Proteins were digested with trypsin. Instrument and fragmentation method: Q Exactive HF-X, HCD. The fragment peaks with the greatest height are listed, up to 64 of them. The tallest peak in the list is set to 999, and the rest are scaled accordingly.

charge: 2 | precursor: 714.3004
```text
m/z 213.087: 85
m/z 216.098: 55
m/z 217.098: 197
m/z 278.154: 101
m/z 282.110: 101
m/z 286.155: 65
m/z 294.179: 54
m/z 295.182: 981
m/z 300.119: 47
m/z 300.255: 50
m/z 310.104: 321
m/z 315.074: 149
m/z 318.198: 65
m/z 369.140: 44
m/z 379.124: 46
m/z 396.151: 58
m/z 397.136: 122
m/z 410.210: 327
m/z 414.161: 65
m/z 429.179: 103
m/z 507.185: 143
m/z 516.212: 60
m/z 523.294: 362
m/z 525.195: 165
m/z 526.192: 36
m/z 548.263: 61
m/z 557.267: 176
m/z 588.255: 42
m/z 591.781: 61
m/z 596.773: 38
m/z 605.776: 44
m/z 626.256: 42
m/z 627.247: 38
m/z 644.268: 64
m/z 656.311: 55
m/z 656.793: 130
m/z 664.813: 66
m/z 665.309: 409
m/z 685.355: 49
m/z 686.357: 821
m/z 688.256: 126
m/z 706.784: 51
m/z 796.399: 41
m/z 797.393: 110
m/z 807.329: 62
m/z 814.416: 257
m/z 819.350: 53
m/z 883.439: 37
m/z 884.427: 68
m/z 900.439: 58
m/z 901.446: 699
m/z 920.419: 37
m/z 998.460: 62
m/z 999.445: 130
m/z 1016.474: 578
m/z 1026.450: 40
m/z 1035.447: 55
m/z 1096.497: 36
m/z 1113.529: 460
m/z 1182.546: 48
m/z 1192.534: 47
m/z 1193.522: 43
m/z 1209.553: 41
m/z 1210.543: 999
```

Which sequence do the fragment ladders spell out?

The precursor's neutral mass is 1426.586 Da, given m/z 714.3004 and charge 2+.

y ions in order from the C-terminus, measured from water plus a proton (19.018):
y2 295.182: +276.164 = a gap that may be L/I + Y (this step gives no order)
y3 410.210: +115.028 = D
y4 523.294: +113.084 = L/I
y5 686.357: +163.063 = Y
y6 814.416: +128.059 = Q
y7 901.446: +87.030 = S
y8 1016.474: +115.028 = D
y9 1113.529: +97.055 = P
From the last y ion to the whole peptide (MH+): 314.06 = an unread stretch

Partial sequence: [314.06 Da]PDSQYLD[276.164 Da]. Each L may be isoleucine.

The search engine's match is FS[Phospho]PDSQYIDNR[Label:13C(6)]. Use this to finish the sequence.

314.06: FS[Phospho], 314.067 by calculation
276.164: NR[Label:13C(6)], 276.164 by calculation
Its calculated mass is 1426.586 Da, and the precursor gives 1426.586.

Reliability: secure
Fragment ions: {"y2": 295.182, "y3": 410.210, "y4": 523.294, "y5": 686.357, "y6": 814.416, "y7": 901.446, "y8": 1016.474, "y9": 1113.529, "y9²⁺": 557.267, "b2": 315.074, "y2-NH3": 278.154, "y6-H2O": 796.399, "y6-NH3": 797.393, "y7-H2O": 883.439, "y7-NH3": 884.427, "y8-H2O": 998.460, "y8-NH3": 999.445, "y9-NH3": 1096.497, "y9-H2O²⁺": 548.263, "y10-H3PO4": 1182.546, "y10-H3PO4²⁺": 591.781, "b2-H3PO4": 217.098, "b4-H3PO4": 429.179, "b5-H3PO4": 516.212, "b6-H3PO4": 644.268, "b7-H3PO4": 807.329, "b8-H3PO4": 920.419, "b9-H3PO4": 1035.447, "parent-H3PO4²⁺": 665.309, "int. PD": 213.087, "int. SQ": 216.098, "int. PDS-H2O": 282.110, "int. PDS": 300.119}